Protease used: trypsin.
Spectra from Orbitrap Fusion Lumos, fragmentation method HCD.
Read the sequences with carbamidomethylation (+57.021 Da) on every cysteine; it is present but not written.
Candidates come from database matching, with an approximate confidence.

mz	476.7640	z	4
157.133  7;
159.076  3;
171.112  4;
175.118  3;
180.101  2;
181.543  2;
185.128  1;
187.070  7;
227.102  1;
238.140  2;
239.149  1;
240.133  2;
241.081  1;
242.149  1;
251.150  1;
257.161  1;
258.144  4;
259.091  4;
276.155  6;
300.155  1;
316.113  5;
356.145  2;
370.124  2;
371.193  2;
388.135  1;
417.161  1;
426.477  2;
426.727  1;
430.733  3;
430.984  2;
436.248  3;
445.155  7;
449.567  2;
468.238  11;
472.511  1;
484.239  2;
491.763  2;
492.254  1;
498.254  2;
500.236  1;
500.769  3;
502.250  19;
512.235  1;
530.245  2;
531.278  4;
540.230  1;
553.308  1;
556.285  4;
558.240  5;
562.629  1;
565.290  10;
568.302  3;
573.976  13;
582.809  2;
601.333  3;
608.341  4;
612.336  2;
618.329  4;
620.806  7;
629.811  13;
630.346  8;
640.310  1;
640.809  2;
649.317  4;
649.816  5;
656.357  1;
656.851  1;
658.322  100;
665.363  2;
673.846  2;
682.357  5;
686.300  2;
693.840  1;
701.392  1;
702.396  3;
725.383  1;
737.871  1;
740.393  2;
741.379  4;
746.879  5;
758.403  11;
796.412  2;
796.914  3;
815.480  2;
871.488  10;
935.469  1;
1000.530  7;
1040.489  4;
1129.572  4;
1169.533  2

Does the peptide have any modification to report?
No.

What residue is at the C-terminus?
Arginine (R).

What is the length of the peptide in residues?
Its length is 17 residues.

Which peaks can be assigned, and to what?
175.118: y1 +R | 238.140: y4 2+ +SGR | 935.469: y8 | 468.238: y8 2+ | 582.809: y10 2+ +TK | 618.329: y11 2+ +A | 682.357: y12 2+ +Q | 746.879: y13 2+ +E | 498.254: y13 3+ | 796.412: y14 2+ +V | 531.278: y14 3+ | 573.976: y15 3+ +K | 430.733: y15 4+ | 185.128: b2 +AI | 673.846: y12-NH3 2+ | 737.871: y13-H2O 2+ | 157.133: a2 | 472.511: precursor-NH3 4+ | 430.984: y15 4+ isotope | 796.914: y14 2+ isotope

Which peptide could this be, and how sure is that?
AIKVEQATKPSFESGRR [99%]
Likely interfering peptide: IGEEEIQKPEEK, 3+, precursor 476.91. Ions: 171.112: b2 | 276.155: y2 | 300.155: b3 | 502.250: y4 | 558.240: b5 | 630.346: y5 | 758.403: y6 | 871.488: y7 | 1000.530: y8 | 1129.572: y9